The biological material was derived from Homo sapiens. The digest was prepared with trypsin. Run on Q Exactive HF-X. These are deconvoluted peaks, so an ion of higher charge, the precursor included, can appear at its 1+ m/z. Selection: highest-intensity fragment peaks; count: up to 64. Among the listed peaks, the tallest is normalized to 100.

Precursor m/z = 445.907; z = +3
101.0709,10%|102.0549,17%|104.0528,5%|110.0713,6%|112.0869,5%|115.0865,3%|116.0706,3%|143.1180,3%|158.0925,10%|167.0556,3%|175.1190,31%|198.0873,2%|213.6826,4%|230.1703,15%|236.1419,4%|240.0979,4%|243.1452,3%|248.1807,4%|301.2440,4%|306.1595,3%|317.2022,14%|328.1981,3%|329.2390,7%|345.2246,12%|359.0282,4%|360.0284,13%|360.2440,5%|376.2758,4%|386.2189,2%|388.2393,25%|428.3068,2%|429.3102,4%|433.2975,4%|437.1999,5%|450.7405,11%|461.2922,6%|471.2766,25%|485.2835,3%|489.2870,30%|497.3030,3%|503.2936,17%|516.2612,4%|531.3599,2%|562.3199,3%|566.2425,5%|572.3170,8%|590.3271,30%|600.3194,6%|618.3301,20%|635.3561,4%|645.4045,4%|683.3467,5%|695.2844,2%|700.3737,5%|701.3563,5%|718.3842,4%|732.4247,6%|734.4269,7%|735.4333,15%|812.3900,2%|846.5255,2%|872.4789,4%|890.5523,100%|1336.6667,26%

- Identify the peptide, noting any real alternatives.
  (+229.16)-SATEQSGTGIR (99%)

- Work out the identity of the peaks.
  101.0709 imm(Q); 102.0549 imm(E); 112.0869 imm(R-NH3); 158.0925 y_1-NH3; 175.1190 y_1; 230.1703 whole tag; 243.1452 y_5-H2O^2+; 317.2022 b_1; 328.1981 y_3-NH3; 345.2246 y_3; 360.2440 a_2; 388.2393 b_2; 461.2922 a_3; 471.2766 b_3-H2O; 485.2835 y_5-H2O; 489.2870 b_3; 503.2936 y_5; 572.3170 y_6-H2O; 590.3271 y_6; 600.3194 b_4-H2O; 618.3301 b_4; 700.3737 y_7-H2O; 701.3563 y_7-NH3; 718.3842 y_7

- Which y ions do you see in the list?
  y1, y3, y5, y6 and y7.

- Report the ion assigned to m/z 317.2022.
  The peak at m/z 317.2022 is assigned to b_1, which represents the first residue (S), charge 1+.

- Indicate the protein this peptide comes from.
  Apoptosis-inducing factor 1, mitochondrial (AIFM1, O95831), residues 519 to 529.